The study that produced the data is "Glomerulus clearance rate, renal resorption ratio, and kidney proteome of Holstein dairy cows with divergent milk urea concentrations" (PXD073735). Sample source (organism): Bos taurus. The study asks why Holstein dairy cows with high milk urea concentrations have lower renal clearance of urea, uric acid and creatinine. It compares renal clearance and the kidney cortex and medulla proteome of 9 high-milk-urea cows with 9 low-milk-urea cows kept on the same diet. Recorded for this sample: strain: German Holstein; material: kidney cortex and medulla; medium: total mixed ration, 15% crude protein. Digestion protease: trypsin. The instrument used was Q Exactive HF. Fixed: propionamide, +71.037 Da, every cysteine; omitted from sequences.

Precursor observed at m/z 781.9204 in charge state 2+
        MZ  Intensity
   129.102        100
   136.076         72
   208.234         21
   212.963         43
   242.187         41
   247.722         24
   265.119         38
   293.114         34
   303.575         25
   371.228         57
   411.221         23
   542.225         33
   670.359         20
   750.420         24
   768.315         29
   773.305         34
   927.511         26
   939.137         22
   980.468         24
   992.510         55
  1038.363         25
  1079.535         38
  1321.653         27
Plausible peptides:
1. LKEIVEESDIM[Oxidation]LK: 0.90
Elemental formula: C68H119N15O24S; Calculated mass: 1561.8273 Da; Mass error: -0.7 ppm; Bond coverage: 4 of 12; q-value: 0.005; Precursor neutral mass: 1561.826 Da; Residues the ladder does not order: L1-K2, E6-K13
Annotated peaks: 980.468 -> y8+; 1079.535 -> y9+ +V; 1321.653 -> y11+ +EI; 242.187 -> b2+ +LK; 371.228 -> b3+ +E; 129.102 -> y1-H2O+